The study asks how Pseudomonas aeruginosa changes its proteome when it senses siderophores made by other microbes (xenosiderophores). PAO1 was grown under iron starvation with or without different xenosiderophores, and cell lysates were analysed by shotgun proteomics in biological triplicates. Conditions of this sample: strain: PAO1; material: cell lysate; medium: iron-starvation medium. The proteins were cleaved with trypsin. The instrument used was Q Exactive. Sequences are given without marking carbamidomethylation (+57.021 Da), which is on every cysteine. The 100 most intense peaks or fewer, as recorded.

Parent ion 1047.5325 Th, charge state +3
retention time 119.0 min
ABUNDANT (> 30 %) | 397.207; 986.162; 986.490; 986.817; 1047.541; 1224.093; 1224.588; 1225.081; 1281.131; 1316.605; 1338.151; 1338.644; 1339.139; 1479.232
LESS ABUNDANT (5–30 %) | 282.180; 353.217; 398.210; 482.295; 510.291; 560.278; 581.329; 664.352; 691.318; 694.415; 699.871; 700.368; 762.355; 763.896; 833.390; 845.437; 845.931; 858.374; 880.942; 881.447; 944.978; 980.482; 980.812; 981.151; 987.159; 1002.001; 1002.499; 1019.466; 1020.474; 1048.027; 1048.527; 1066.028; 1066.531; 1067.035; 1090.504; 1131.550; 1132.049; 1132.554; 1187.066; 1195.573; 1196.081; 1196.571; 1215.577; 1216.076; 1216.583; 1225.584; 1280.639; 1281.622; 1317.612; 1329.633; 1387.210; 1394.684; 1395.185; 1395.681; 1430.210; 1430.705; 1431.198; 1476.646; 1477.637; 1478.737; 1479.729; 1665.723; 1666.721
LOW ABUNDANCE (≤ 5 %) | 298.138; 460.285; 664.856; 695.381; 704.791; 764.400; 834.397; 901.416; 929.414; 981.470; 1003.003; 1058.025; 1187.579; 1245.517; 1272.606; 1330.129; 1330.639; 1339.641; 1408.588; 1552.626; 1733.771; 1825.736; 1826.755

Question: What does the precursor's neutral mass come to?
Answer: Neutral mass = 3 × (m/z − 1.00728) = 3139.576 Da.

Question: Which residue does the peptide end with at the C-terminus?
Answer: R, arginine.

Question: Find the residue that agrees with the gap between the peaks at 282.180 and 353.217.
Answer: The two peaks differ by 71.037; this matches alanine (A), residue mass 71.037.

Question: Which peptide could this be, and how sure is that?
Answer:
1. ALPALDIGQMQNQAYQAPRNELEETLAR 99%

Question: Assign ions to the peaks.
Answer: 1224.588: y21 2+ 13C | 1224.093: y21 2+ | 986.490: y26 3+ 13C | 397.207: internal PALD | 1338.644: y23 2+ 13C | 1225.081: y21 2+ 13C2 | 986.817: y26 3+ 13C2 | 1338.151: y23 2+ | 1281.131: y22 2+ 13C | 1339.139: y23 2+ 13C2 | 986.162: y26 3+ | 1479.232: y26 2+ 13C | 1281.622: y22 2+ 13C2 | 1280.639: y22 2+ | 1132.049: y19 2+ 13C | 1131.550: y19 2+ | 1395.681: y24 2+ 13C2 | 1395.185: y24 2+ 13C | 282.180: b3 | 1479.729: y26 2+ 13C2 | 1196.081: y20 2+ 13C | 1066.531: y18 2+ 13C | 1066.028: y18 2+ | 1132.554: y19 2+ 13C2 | 1478.737: y26 2+ | 1394.684: y24 2+ | 1195.573: y20 2+ | 353.217: b4 | 1002.499: y17 2+ 13C | 1430.705: y25 2+ 13C | 1002.001: y17 2+ | 510.291: internal PALDI | 398.210: internal PALD 13C | 581.329: b6 | 1067.035: y18 2+ 13C2 | 1216.076: y21-NH3 2+ 13C | 1215.577: y21-NH3 2+ | 1225.584: y21 2+ 13C3 | 699.871: y12 2+ | 1430.210: y25 2+ | 1431.198: y25 2+ 13C2 | 881.447: y15 2+ 13C | 664.352: y11 2+ | 944.978: y16 2+ | 845.437: y14 2+ | 700.368: y12 2+ 13C | 880.942: y15 2+ | 694.415: b7 | 1187.066: y20-NH3 2+ | 763.896: y13 2+ | 987.159: y26 3+ 13C3 | 1329.633: y23-NH3 2+ | 1216.583: y21-NH3 2+ 13C2 | 1330.129: y23-NH3 2+ 13C | 664.856: y11 2+ 13C | 1003.003: y17 2+ 13C2 | 1330.639: y23-NH3 2+ 13C2 | 764.400: y13 2+ 13C | 460.285: y4 | 1339.641: y23 2+ 13C3
Likely also present: TDHTQQFASDNYSGICPEAWAAMAEANR, 3+, precursor 1047.79. Ions: 560.278: y5 | 691.318: y6 | 762.355: y7 | 833.390: y8 | 858.374: b7 | 929.414: b8 | 1019.466: y9 | 1090.504: y10 | 1245.517: b11 | 1316.605: y12 | 1552.626: b14 | 1665.723: b15 | 1733.771: y16 | 1825.736: b16